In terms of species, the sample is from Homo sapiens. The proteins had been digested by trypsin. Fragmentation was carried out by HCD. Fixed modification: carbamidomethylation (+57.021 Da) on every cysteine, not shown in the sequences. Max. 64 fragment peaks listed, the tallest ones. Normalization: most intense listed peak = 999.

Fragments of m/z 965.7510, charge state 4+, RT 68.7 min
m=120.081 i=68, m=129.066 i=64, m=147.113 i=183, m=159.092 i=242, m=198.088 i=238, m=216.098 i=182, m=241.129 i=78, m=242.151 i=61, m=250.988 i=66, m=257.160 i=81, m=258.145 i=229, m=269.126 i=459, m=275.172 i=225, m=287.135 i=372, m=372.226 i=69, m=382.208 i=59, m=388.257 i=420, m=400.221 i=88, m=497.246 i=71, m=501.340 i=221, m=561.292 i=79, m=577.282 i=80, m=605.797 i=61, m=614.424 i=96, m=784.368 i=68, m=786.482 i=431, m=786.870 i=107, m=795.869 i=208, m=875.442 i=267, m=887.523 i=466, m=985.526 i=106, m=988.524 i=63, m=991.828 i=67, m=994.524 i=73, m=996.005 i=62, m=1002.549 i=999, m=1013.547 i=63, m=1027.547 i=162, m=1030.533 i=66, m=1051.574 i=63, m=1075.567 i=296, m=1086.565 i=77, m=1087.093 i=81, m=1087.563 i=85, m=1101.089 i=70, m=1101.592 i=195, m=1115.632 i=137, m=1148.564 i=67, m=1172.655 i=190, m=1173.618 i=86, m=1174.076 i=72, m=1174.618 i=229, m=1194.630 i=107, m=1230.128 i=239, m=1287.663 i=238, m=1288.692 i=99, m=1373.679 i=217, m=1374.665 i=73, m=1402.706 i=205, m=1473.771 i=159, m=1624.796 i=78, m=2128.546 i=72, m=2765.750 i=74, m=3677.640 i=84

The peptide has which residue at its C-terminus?
Residue: lysine (K).

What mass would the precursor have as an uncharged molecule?
3858.975 Da; that is (m/z − 1.00728) times 4.

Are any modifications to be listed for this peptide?
Modifications to report: none.

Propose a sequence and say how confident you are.
GASAINWTLIHGDKKGGFSIFWADDGLDTGDLLLQK, very high, 99%

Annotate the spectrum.
y9 1002.549
y8 887.523
b4-H2O 269.126
y7 786.482
y3 388.257
b4 287.135
immonium W 159.092
b3-H2O 198.088
y2-NH3 258.145
y2 275.172
y4 501.340
y13 1402.706
y11 1172.655
y1 147.113
b3 216.098
y10 1115.632
y9-NH3 985.526
y5 614.424
b5 400.221
y2-H2O 257.160
b21++ 1101.089
a5 372.226
b8-NH3 784.368
immonium F 120.081
b28+++ 991.828
b2 129.066
int LQ 242.151
b5-H2O 382.208